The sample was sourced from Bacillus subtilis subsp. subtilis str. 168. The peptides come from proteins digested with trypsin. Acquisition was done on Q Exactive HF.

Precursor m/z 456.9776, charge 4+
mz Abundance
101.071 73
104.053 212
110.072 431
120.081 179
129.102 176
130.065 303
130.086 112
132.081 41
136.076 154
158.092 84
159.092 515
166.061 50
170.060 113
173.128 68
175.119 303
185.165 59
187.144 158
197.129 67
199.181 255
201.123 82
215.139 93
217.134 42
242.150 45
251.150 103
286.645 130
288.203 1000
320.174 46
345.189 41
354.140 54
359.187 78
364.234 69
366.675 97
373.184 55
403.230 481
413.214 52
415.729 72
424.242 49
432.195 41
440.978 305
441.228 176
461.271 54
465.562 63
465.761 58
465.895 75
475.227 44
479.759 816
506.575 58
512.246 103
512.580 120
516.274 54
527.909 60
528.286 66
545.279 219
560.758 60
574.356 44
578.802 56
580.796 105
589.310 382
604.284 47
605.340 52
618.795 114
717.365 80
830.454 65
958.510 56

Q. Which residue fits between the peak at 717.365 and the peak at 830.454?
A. The gap comes to 113.089. The residue that fits is leucine or isoleucine (L/I), residue mass 113.084.

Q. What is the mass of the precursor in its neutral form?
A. Multiplying (m/z − 1.00728) by 4 gives a neutral mass of 1823.881 Da.

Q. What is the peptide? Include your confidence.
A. LLHTDHIQMM(+15.99)WDLR [highly likely]; else LLHTDHIQM(+15.99)MWDLR [less likely]
The doubt is over which residue is modified.

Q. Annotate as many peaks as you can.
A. 288.203 [y2]; 479.759 [b8++]; 159.092 [Imm-W]; 403.230 [y3]; 110.072 [Imm-H]; 589.310 [y4]; 440.978 [prec-CH4SO++++]; 175.119 [y1]; 199.181 [a2]; 545.279 [b9++]; 104.053 [Imm-M]; 441.228 [prec-CH4SO++++ isotope]; 286.645 [y4-NH3++]; 618.795 [b10++]; 251.150 [internal-LH]; 158.092 [y1-NH3]; 717.365 [b6]; 359.187 [b6++]; 101.071 [Imm-Q]; 415.729 [b7++]; 364.234 [b3]; 830.454 [b7]; 958.510 [b8]; 354.140 [internal-HTD]; 320.174 [b8+++]; 242.150 [internal-IQ]

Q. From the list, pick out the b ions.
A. b3, b6, b7, b8, b9 and b10.